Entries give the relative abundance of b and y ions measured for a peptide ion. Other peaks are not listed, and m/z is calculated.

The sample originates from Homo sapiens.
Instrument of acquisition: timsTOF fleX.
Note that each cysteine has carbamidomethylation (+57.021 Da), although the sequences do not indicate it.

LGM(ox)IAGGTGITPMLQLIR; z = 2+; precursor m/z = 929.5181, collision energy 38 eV
401.287 97.27 y3
431.232 27.39 b4
502.269 100.00 b5
529.346 72.61 y4
559.291 50.68 b6
616.312 86.28 b7
642.430 63.04 y5
717.360 64.40 b8
773.470 41.09 y6
774.381 31.52 b9
870.523 56.15 y7
887.466 13.70 b10
971.571 91.80 y8
988.513 54.79 b11
1084.655 34.25 y9
1141.676 46.58 y10
1242.724 12.33 y11
1299.745 63.04 y12
1356.767 12.33 y13
1427.804 57.52 y14
1457.749 39.72 b15
1540.888 39.72 y15
1683.917 13.70 b17

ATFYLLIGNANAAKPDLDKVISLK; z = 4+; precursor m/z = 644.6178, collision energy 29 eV
260.197 39.82 y2
458.297 17.59 y8^2+
460.313 63.87 y4
559.381 17.59 y5
596.308 50.00 b5
628.385 88.87 y11^2+
663.903 71.29 y12^2+
687.476 54.64 y6
699.422 50.93 y13^2+
709.392 8.33 b6
756.443 80.57 y14^2+
822.476 25.00 b7
877.494 98.14 y17^2+
934.036 100.00 y18^2+
990.578 45.36 y19^2+
1128.652 8.33 y21^2+

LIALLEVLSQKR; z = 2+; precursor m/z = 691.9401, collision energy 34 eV
227.175 21.28 b2
298.213 21.28 b3
411.297 41.85 b4
431.272 26.25 y3
518.305 50.34 y4
524.381 31.91 b5
631.389 50.34 y5
653.423 30.49 b6
730.457 38.31 y6
752.492 13.48 b7
859.500 100.00 y7
865.576 26.95 b8
952.608 41.85 b9
972.584 82.28 y8
1085.668 14.89 y9
1156.705 33.33 y10

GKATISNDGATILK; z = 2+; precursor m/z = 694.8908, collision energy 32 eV
471.293 53.47 b5
558.325 18.97 b6
602.387 74.12 y6
717.414 100.00 y7
787.394 50.00 b8
831.457 77.59 y8
915.453 86.23 b10
918.489 15.52 y9
1016.501 32.76 b11
1031.573 82.76 y10
1129.585 36.21 b12
1132.621 50.00 y11
1203.658 34.47 y12

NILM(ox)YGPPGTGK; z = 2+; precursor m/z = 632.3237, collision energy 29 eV
341.218 44.24 b3
459.256 45.14 y5
488.254 48.68 b4
556.309 84.08 y6
613.330 79.64 y7
651.317 35.40 b5
708.339 66.36 b6
776.394 100.00 y8
805.391 12.39 b7
902.444 20.35 b8
923.429 85.84 y9
1036.513 84.08 y10

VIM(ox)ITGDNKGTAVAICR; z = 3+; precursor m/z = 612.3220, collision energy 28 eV
448.234 51.81 y3
473.279 54.44 b4
519.271 39.28 y4
573.795 66.06 b11^2+
574.327 17.86 b5
602.809 46.44 y11^2+
609.313 45.53 b12^2+
618.339 71.44 y5
631.320 98.19 y12^2+
631.348 37.50 b6
681.843 75.00 y13^2+
689.376 37.50 y6
738.385 100.00 y14^2+
746.375 59.81 b7
790.424 9.82 y7
811.903 75.88 y15^2+
847.445 47.31 y8
868.445 45.53 y16^2+
975.540 16.97 y9
988.513 53.56 b9
1204.610 36.60 y11

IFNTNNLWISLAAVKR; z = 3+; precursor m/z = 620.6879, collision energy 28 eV
261.160 29.27 b2
329.224 55.27 y6^2+
375.203 48.78 b3
429.282 29.27 y8^2+
476.250 8.13 b4
544.357 73.19 y5
578.864 67.48 y10^2+
635.885 52.83 y11^2+
692.907 53.66 y12^2+
704.336 43.09 b6
743.430 55.27 y13^2+
744.473 56.10 y7
800.452 100.00 y14^2+
857.557 30.88 y8
873.986 69.09 y15^2+
1003.500 21.14 b8
1043.636 19.51 y9

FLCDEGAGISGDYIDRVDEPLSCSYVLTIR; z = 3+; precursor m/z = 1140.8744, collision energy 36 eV
421.190 43.65 b3
764.466 70.41 y6
793.319 77.44 b7
963.424 100.00 b9
992.441 97.17 b18^2+
1011.529 14.09 y8
1050.456 38.04 b10
1056.963 25.34 b19^2+
1186.084 16.91 y20^2+
1205.547 76.07 b22^2+
1286.142 63.38 y22^2+
1308.698 66.21 y11
1314.652 60.55 y23^2+
1443.203 77.44 y26^2+
1580.732 77.44 y28^2+